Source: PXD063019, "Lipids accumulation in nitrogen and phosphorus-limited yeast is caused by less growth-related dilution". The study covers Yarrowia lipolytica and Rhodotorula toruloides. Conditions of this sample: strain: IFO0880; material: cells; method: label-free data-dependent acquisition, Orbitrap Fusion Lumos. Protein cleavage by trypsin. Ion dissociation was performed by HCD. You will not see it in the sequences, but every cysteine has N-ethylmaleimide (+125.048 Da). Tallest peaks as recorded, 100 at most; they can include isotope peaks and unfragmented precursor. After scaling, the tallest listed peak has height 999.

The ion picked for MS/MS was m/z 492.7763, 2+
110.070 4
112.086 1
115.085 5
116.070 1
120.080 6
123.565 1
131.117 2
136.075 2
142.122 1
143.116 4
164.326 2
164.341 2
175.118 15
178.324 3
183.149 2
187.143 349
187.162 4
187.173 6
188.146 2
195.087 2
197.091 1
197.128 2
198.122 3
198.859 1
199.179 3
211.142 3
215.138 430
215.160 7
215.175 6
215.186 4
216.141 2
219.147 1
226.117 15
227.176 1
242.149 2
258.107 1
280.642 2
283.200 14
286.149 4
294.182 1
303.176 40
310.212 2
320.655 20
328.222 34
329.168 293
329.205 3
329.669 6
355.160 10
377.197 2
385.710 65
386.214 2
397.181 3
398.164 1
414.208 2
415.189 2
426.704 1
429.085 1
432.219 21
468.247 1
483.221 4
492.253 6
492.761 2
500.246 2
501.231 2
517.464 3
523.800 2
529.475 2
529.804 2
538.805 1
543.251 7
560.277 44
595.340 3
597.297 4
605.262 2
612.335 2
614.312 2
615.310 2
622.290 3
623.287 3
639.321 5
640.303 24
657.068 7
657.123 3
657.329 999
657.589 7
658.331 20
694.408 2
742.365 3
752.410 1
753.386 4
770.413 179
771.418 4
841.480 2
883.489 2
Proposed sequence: TLIPQEQR - secure
Modifications: none
Formula: C42H73N13O14
Share of listed intensity explained: 94%
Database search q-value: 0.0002
Observed mass: 983.538 Da
Cleavage: one end was not made by the enzyme
Order not shown by the fragments: none
Peak assignments:
112.086: imm R-NH3
175.118: y1
183.149: IP-CO internal
187.143: a2
188.146: a2 iso1
197.128: b2-H2O
198.122: PQ-CO internal
199.179: LI-CO internal
211.142: IP internal
215.138: b2
226.117: PQ internal
227.176: LI internal
258.107: QE internal
280.642: y4++
286.149: y2-NH3
303.176: y2
310.212: b3-H2O
320.655: y5-NH3++
328.222: b3
329.168: y5++
329.669: y5++ iso1
355.160: PQE internal
377.197: y6-NH3++
385.710: y6++
386.214: y6++ iso1
414.208: y3-H2O
415.189: y3-NH3
432.219: y3
468.247: IPQE internal
483.221: PQEQ internal
543.251: y4-NH3
560.277: y4
639.321: y5-H2O
640.303: y5-NH3
657.329: y5
658.331: y5 iso1
753.386: y6-NH3
770.413: y6
771.418: y6 iso1
883.489: y7